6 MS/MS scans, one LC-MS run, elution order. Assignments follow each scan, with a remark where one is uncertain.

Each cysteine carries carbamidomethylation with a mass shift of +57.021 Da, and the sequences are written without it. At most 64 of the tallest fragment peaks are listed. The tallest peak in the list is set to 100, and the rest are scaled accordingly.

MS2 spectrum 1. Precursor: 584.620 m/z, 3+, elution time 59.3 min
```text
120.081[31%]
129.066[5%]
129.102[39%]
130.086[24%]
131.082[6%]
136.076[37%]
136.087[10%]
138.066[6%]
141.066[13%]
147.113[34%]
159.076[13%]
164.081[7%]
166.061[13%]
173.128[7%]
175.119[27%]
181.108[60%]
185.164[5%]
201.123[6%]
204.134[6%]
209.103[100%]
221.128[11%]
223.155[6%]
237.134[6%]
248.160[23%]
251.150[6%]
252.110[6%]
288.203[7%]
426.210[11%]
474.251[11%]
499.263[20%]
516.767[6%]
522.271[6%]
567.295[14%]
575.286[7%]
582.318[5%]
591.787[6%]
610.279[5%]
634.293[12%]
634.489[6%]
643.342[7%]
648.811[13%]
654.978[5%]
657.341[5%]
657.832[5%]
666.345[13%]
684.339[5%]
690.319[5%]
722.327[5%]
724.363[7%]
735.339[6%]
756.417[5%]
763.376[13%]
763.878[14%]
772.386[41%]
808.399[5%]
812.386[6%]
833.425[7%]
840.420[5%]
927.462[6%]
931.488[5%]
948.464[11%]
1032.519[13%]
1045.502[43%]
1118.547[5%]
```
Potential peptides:
- HAPN[Deamidated]GRPFFIDHNTK: highly likely
Calculated mass: 1750.8540 Da
Backbone bonds with an ion: 5 of 14
Observed mass: 1750.838 Da
Residues whose order the peaks leave open: H1-A2, P3-N4, G5-D11, H12-N13
Labelled peaks: 120.08 imm(F) | 129.10 y(1)-H2O+ | 130.09 y(1)-NH3+ | 147.11 y(1)+ | 181.11 a(2)+ | 209.10 b(2)+ | 248.16 y(2)+ | 252.11 int. HN | 426.21 int. PN[Deamidated]GR | 499.26 y(4)+ | 657.34 y(11)-H2O++ | 657.83 y(11)-NH3++ | 666.35 y(11)++ | 763.38 y(13)-H2O++ | 763.88 y(13)-NH3++ | 772.39 y(13)++

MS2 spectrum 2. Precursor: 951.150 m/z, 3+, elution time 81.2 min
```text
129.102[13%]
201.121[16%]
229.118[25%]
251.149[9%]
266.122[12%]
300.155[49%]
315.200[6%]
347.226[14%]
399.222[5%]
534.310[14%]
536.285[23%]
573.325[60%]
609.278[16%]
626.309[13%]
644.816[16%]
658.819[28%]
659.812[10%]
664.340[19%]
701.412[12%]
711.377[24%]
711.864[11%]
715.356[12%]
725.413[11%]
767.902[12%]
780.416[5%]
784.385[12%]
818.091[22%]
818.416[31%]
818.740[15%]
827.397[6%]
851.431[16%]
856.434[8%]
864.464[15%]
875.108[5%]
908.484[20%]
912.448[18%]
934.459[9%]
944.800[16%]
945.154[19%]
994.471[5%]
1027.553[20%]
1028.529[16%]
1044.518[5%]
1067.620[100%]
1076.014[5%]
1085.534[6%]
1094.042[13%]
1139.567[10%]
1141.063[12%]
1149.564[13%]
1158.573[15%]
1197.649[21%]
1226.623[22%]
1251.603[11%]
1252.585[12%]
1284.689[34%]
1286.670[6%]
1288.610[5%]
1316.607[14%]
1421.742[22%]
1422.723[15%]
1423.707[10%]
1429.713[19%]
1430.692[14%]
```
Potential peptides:
- DLAVHQTGHNSGVIHSGIYYKPESLK with an M+1 precursor: highly likely
Calculated mass: 2849.4460 Da
Backbone bonds with an ion: 14 of 25
Observed mass: 2850.428 Da (M+1 peak)
Residues whose order the peaks leave open: D1-L2, T7-G12, G17-I18, P22-E23, S24-K26
Labelled peaks: 129.10 y(1)-H2O+ | 201.12 a(2)+ | 229.12 b(2)+ | 251.15 int. IH | 266.12 int. HQ | 300.16 b(3)+ | 347.23 y(3)+ | 399.22 b(4)+ | 536.29 b(5)+ | 573.33 y(5)+ | 609.28 b(12)++ | 658.82 b(13)++ | 664.34 b(6)+ | 701.41 y(6)+ | 711.38 y(12)++ | 715.36 b(14)++ | 767.90 y(13)++ | 818.42 b(16)-H2O++ | 827.40 b(16)++ | 912.45 b(18)++ | 945.15 prec-NH3+++ | 1027.55 y(8)+ | 1085.53 y(20)-NH3++ | 1094.04 y(20)++ | 1139.57 b(21)++ | 1149.56 y(21)-NH3++ | 1197.65 y(10)+ | 1226.62 y(22)++ | 1284.69 y(11)+ | 1421.74 y(12)+ | 1429.71 b(14)+

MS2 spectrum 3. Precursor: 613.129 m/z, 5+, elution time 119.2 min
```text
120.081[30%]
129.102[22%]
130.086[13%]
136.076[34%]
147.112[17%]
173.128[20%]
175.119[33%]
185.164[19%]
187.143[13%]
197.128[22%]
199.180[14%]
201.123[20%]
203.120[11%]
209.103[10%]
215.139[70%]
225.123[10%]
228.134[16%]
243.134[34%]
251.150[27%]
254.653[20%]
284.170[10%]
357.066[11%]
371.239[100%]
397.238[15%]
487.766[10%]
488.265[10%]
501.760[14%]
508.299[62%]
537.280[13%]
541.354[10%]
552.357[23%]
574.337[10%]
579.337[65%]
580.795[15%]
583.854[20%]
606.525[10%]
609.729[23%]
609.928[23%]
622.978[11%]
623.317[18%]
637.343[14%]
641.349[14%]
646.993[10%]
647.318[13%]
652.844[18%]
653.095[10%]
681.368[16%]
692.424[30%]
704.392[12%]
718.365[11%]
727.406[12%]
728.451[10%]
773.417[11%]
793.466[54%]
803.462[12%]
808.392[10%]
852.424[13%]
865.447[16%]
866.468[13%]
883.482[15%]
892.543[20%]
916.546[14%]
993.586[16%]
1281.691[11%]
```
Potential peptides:
- ELVLHYQHASLVQHNDALTVTLAHPVR: highly likely
Calculated mass: 3060.6257 Da
Backbone bonds with an ion: 10 of 26
Observed mass: 3060.609 Da
Residues whose order the peaks leave open: E1-L2, V3-H8, A9-L18, P25-V26
Labelled peaks: 136.08 imm(Y) | 173.13 int. SL-CO | 175.12 y(1)+ | 197.13 int. PV | 201.12 int. SL | 209.10 int. HA | 215.14 a(2)+ | 225.12 b(2)-H2O+ | 228.13 int. VQ | 243.13 b(2)+ | 251.15 int. LH | 254.65 y(4)++ | 371.24 y(3)+ | 397.24 y(7)++ | 501.76 b(8)-H2O++ | 508.30 y(4)+ | 537.28 b(9)-H2O++ | 574.34 b(5)-H2O+ | 579.34 y(5)+ | 580.80 b(10)-H2O++ | 609.73 prec-NH3^5 | 609.93 prec-NH3^5 13C | 637.34 b(11)-H2O++ | 681.37 y(19)+++ | 692.42 y(6)+ | 793.47 y(7)+ | 865.45 b(7)-H2O+ | 892.54 y(8)+ | 993.59 y(9)+

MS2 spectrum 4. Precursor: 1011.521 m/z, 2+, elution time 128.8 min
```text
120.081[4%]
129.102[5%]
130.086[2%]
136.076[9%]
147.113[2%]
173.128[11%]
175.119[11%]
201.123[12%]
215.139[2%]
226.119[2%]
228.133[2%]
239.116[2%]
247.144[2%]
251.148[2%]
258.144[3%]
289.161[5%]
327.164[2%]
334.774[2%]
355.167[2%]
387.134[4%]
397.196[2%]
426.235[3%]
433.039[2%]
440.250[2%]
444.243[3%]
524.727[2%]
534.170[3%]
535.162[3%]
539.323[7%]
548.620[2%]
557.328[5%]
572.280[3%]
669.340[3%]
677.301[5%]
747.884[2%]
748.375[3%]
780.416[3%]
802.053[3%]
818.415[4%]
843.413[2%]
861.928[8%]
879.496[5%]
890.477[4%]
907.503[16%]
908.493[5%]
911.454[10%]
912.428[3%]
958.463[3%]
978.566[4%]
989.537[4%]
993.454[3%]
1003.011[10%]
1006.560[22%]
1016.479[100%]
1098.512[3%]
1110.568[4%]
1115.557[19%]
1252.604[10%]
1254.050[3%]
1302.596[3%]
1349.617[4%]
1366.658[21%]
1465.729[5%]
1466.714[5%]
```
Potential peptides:
- TVVSGLVNHVPLEQMQ[Deamidated]NR: about even
- TVVSGLVNHVPLEQ[Deamidated]MQNR: about even
Positional isomers that this scan does not fully resolve.
Observed mass: 2021.027 Da
Labelled peaks (first sequence): 173.13 a(2)+ | 175.12 y(1)+ | 201.12 b(2)+ | 258.14 int. SGL | 289.16 y(2)+ | 426.24 b(5)-H2O+ | 444.24 b(5)+ | 539.32 b(6)-H2O+ | 557.33 b(6)+ | 677.30 y(5)+ | 818.42 y(14)++ | 861.93 y(15)++ | 890.48 b(9)-NH3+ | 907.50 b(9)+ | 911.45 y(16)++ | 978.57 a(10)+ | 989.54 b(10)-NH3+ | 1003.01 prec-NH3++ | 1006.56 b(10)+ | 1016.48 y(8)+ | 1098.51 y(9)-NH3+ | 1115.56 y(9)+ | 1252.60 y(10)+ | 1349.62 y(11)-NH3+ | 1366.66 y(11)+ | 1465.73 y(12)+

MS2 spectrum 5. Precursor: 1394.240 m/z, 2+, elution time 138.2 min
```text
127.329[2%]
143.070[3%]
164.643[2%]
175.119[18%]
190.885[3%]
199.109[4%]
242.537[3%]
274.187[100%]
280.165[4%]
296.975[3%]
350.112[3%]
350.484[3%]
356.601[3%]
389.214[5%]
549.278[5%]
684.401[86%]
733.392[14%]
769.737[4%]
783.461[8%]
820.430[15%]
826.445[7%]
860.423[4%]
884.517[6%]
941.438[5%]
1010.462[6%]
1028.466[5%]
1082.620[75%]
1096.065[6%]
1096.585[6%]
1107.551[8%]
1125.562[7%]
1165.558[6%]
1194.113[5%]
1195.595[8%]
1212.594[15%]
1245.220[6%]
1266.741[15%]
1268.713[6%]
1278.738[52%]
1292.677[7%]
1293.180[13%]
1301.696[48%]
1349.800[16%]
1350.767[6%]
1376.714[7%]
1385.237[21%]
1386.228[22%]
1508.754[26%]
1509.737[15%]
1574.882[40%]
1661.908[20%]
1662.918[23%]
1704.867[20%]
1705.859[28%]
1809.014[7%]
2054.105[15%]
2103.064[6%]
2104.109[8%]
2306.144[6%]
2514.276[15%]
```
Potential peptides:
- AIPTVNHSGTFSPQAPVPTTVPVVDVR with an M+1 precursor: highly likely
Calculated mass: 2785.4763 Da
Backbone bonds with an ion: 16 of 26
Observed mass: 2786.465 Da (M+1 peak)
Residues whose order the peaks leave open: A1-I2, P3-N6, G9-T10, P13-Q14, P16-V17, P18-T19, P22-V24
Labelled peaks: 175.12 y(1)+ | 199.11 int. PT | 274.19 y(2)+ | 389.21 y(3)+ | 549.28 int. PTVNH | 684.40 y(6)+ | 733.39 b(7)+ | 783.46 y(7)+ | 820.43 b(8)+ | 860.42 b(9)-NH3+ | 884.52 y(8)+ | 1082.62 y(10)+ | 1096.07 y(21)++ | 1107.55 b(11)-H2O+ | 1125.56 b(11)+ | 1194.11 y(23)-NH3++ | 1195.60 b(12)-NH3+ | 1212.59 b(12)+ | 1278.74 y(12)+ | 1292.68 y(25)-H2O++ | 1293.18 y(25)-NH3++ | 1301.70 y(25)++ | 1349.80 y(13)+ | 1385.24 prec-NH3++ | 1508.75 b(15)+ | 1574.88 y(15)+ | 1661.91 y(16)+ | 1662.92 y(16)+ 13C | 1704.87 b(17)+ | 1705.86 b(17)+ 13C | 1809.01 y(17)+ | 2054.11 y(20)+ | 2103.06 b(21)+

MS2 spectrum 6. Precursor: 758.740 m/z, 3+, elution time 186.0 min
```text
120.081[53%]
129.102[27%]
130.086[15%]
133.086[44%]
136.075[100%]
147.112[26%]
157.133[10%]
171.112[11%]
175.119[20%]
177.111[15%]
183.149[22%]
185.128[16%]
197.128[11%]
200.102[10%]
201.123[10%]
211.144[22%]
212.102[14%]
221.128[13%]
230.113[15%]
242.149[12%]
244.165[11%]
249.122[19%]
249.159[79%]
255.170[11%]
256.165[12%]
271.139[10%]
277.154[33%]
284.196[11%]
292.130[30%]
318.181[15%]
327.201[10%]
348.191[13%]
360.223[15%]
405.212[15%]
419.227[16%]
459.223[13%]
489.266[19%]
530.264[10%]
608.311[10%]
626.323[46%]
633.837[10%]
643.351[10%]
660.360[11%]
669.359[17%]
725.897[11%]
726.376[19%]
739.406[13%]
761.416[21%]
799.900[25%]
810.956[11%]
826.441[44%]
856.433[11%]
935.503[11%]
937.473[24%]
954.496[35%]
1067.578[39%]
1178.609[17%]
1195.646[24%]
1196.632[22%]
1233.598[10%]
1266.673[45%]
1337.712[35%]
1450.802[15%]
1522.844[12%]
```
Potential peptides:
- IYQTFVALAAQLQSIHENVK with an M+1 precursor: more likely than not
- IYQ[Deamidated]TFVALAAQLQSIHENVK: less likely
A deamidated peptide is hard to tell from a heavier isotope of the unmodified one.
Observed mass: 2273.198 Da (M+1 peak)
Labelled peaks (first sequence): 120.08 imm(F) | 129.10 y(1)-H2O+ | 130.09 y(1)-NH3+ | 136.08 imm(Y) | 147.11 y(1)+ | 157.13 int. AL-CO | 171.11 int. VA | 185.13 int. AL | 200.10 int. AQ | 201.12 int. SI | 212.10 int. QT-H2O | 221.13 int. TF-CO | 230.11 int. QT | 242.15 int. QL | 249.12 int. TF | 249.16 a(2)+ | 256.17 int. ALA | 271.14 int. AAQ | 277.15 b(2)+ | 284.20 int. VAL | 292.13 int. YQ | 318.18 int. FVA | 327.20 int. ALAA | 348.19 int. TFV | 360.22 y(3)+ | 405.21 b(3)+ | 419.23 int. TFVA | 489.27 y(4)+ | 608.31 y(5)-H2O+ | 626.32 y(5)+ | 633.84 y(11)++ | 660.36 y(12)-H2O++ | 669.36 y(12)++ | 725.90 y(13)++ | 739.41 y(6)+ | 761.42 y(14)++ | 810.96 y(15)++ | 826.44 y(7)+ | 937.47 y(8)-NH3+ | 954.50 y(8)+ | 1067.58 y(9)+ | 1178.61 y(10)-NH3+ | 1195.65 y(10)+ | 1266.67 y(11)+ | 1337.71 y(12)+ | 1450.80 y(13)+

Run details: The sample analysed here came from Homo sapiens. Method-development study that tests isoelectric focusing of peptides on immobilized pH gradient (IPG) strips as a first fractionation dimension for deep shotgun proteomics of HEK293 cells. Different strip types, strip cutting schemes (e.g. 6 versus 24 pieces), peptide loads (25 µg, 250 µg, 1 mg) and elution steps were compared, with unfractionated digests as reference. Recorded for this sample: run type: fraction series; strain: HEK293; material: cells; dose: 250 µg peptide; fraction: 06. Protease: trypsin. Which fragmentation method? HCD.